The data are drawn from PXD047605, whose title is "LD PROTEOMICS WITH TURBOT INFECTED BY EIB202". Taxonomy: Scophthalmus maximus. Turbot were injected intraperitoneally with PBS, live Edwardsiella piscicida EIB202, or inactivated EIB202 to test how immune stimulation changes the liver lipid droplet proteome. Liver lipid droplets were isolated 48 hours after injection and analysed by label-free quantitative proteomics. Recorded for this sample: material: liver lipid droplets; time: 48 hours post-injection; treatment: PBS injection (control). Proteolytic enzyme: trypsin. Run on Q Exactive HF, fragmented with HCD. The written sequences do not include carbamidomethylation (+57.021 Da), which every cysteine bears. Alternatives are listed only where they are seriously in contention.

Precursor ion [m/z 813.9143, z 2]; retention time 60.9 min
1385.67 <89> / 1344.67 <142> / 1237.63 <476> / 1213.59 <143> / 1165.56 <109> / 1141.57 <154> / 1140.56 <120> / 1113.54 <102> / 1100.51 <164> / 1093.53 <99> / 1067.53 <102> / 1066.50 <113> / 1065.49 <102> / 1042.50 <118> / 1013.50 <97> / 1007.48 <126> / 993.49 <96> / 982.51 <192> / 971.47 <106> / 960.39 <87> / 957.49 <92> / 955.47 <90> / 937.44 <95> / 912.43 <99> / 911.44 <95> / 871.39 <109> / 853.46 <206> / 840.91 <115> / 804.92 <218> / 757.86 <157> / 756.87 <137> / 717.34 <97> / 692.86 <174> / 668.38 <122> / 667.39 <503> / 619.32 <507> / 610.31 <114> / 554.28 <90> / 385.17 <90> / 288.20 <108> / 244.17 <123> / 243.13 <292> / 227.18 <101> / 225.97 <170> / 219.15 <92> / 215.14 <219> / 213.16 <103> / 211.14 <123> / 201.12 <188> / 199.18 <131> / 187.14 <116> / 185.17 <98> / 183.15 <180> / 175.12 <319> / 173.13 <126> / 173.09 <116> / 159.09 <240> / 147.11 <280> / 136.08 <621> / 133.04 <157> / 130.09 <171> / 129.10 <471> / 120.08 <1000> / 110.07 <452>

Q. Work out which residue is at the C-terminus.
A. Arginine (R)

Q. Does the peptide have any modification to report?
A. No modifications to list.

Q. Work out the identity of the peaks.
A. y1 +R = 175.12, y2 +I = 288.20, y6 = 667.39, y7 +W = 853.46, y8 +E = 982.51, y10 +GT = 1140.56, y11 +P = 1237.63, y11 2+ = 619.32, y12 2+ +F = 692.86, b2 +EL = 243.13, y11-H2O 2+ = 610.31, a2 = 215.14, precursor-H2O 2+ = 804.92, internal-PGTE = 385.17, imm F = 120.08, imm W = 159.09

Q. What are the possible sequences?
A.
1. ELFPGTEWPNPAIR | 99%

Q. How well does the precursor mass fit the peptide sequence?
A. The expected m/z is 813.9174, making the error -3.8 ppm.

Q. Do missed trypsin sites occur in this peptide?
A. Missed sites: 0.

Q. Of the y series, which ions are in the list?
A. y1, y2, y6, y7, y8, y10, y11 and y12.

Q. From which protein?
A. RNA-binding protein 15 (RBM15, A0A8D3BAL6), residues 507 to 520; number of other genes with the same peptide: 1.